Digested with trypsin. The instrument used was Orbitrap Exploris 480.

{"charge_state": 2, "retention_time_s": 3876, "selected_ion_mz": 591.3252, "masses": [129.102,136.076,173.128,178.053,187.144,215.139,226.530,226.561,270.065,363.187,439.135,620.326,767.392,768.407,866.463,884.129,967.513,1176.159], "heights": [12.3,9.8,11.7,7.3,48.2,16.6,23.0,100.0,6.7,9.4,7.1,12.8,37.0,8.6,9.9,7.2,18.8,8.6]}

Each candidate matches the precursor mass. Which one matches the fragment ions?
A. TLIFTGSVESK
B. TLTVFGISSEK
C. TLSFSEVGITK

Candidate B.

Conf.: 99%
Fragment matches:
129.102,y1-H2O
187.144,a2
215.139,b2
363.187,y3
620.326,y6
767.392,y7
866.463,y8
967.513,y9